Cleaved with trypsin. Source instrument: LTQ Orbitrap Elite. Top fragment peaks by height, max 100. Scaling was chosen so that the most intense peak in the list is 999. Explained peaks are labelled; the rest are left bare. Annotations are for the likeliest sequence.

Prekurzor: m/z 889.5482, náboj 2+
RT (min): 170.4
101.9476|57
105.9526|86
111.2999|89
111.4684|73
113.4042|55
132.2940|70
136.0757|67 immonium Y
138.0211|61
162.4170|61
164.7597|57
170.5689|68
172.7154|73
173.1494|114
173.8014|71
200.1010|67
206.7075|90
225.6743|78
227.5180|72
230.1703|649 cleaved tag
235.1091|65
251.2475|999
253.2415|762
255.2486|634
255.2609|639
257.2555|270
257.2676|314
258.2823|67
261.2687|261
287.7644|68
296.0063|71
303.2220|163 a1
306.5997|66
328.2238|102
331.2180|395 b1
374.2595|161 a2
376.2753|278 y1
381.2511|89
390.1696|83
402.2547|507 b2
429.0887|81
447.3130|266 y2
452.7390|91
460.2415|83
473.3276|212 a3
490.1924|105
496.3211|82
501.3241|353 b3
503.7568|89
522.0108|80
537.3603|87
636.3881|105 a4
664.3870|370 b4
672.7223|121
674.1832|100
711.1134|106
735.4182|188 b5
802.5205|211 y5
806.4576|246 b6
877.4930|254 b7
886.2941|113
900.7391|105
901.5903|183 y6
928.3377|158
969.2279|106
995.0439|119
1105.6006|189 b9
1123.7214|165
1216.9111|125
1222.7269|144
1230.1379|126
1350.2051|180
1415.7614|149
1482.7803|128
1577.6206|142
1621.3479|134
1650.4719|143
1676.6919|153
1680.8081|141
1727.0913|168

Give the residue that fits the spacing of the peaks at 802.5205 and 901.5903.
The two peaks differ by 99.0698; this matches valine (V), residue mass 99.0684.

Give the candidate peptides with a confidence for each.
{"[TMT6plex]-TAVYAAAVELLAK[TMT6plex]": "99%"}

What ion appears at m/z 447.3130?
Ion: y2. m/z: 447.3130. Corresponds to the last 2 residues (AK), charge 1+.

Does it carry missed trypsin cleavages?
No missed cleavages.

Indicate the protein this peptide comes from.
Acyl-CoA dehydrogenase family member 11 (A0A3Q2DNG6), residues 138 to 150 (shared; other genes: 1).